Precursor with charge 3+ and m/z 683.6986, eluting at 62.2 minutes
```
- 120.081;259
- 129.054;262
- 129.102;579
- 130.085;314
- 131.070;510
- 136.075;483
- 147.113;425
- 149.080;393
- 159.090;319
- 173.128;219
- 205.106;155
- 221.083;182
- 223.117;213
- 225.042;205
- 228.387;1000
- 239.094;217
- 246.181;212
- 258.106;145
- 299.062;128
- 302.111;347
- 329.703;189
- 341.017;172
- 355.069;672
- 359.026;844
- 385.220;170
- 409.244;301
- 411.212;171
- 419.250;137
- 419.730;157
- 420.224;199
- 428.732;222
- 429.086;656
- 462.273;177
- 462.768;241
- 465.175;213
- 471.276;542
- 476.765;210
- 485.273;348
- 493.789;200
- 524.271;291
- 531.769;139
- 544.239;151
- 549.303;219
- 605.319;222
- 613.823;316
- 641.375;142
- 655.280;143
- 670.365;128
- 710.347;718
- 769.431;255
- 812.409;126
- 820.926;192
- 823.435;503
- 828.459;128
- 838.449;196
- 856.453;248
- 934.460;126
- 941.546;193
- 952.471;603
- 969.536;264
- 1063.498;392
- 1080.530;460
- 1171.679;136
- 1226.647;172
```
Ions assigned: 147.113: y(1) +K, 246.181: y(2) +V, 409.244: y(3) +Y, 524.271: y(4) +D, 710.347: y(5) +W, 823.435: y(6) +I, 952.471: y(7) +E, 1080.530: y(8) +Q, 641.375: b(5), 769.431: b(6) +Q, 385.220: b(6)++, 856.453: b(7) +S, 428.732: b(7)++, 969.536: b(8) +L, 485.273: b(8)++, 549.303: b(9)++ +Q, 1226.647: b(10) +E, 613.823: b(10)++, 670.365: b(11)++ +I, 820.926: b(13)++ +WD, 129.102: y(1)-H2O, 130.085: y(1)-NH3, 934.460: y(7)-H2O, 1063.498: y(8)-NH3, 531.769: y(8)-H2O++, 838.449: b(7)-H2O, 419.730: b(7)-H2O++, 420.224: b(7)-NH3++, 476.765: b(8)-NH3++, 605.319: b(10)-NH3++, 812.409: b(13)-NH3++, 941.546: a(8), 258.106: EQ internal, 302.111: WD internal, 465.175: WDY internal, 544.239: EIWD internal, 136.075: Imm-Y, 159.090: Imm-W
Best match: IKRNEQSLQEIWDYVK [high, 99%]
Mods: none | Elemental formula: C92H145N25O28 | Error: +2.4 ppm | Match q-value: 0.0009 | From protein: LINE-1 retrotransposable element ORF1 protein (L1RE1, Q9UN81) | Residues: 139-154 | Protein's organism: Homo sapiens | Observed mass: 2048.074 Da

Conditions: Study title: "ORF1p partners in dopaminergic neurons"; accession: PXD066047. Organisms in this study: Homo sapiens and Mus musculus. Recorded for this sample: material: differentiated dopaminergic neurons. Proteins were subjected to digestion with trypsin. Fragmentation by HCD; spectra measured on Orbitrap Exploris 480.